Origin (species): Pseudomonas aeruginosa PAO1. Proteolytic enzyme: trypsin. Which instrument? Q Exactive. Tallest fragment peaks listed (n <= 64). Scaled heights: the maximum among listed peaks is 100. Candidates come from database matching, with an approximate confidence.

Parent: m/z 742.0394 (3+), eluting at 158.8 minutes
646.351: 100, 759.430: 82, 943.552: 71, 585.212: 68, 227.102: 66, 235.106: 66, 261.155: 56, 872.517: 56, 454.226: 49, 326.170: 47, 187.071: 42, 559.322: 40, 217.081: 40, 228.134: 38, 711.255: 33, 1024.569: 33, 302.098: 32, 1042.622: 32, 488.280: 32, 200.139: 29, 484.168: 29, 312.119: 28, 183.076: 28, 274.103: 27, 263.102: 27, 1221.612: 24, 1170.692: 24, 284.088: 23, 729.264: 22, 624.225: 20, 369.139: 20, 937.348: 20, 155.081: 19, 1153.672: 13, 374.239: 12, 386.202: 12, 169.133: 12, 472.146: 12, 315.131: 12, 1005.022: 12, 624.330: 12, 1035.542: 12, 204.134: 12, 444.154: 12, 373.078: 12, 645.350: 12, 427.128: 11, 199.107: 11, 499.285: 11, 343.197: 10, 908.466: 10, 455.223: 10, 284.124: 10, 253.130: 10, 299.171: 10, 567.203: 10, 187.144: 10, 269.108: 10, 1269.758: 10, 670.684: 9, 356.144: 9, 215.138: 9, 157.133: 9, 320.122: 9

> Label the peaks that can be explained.
261.155 → y2 +NK
374.239 → y3 +I
488.280 → y4 +N
559.322 → y5 +A
646.351 → y6 +S
759.430 → y7 +L
872.517 → y8 +L
943.552 → y9 +A
1042.622 → y10 +V
1170.692 → y11 +Q
1269.758 → y12 +V
183.076 → b2 +[Gln->pyro-Glu]-QA
312.119 → b3 +E
369.139 → b4 +G
484.168 → b5 +D
585.212 → b6 +T
729.264 → b8 +GS
567.203 → b6-H2O
624.225 → b7-H2O
711.255 → b8-H2O
937.348 → b10-H2O
155.081 → a2
284.124 → a3
187.071 → int EG
199.107 → int PE-CO
200.139 → int VQ-CO
217.081 → int DT
227.102 → int PE
228.134 → int VQ
274.103 → int GDT
284.088 → int EGD-H2O
299.171 → int QVA
302.098 → int EGD
326.170 → int PEV
386.202 → int LSAN
454.226 → int PEVQ
624.330 → int PEVQVA

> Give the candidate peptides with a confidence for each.
- [Gln->pyro-Glu]-QAEGDTGSPEVQVALLSANINK: confident, 99%

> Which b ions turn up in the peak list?
b2, b3, b4, b5, b6 and b8.

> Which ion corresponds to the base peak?
The peak at m/z 646.351 comes from y6, that is, the last 6 residues (SANINK), charge 1+.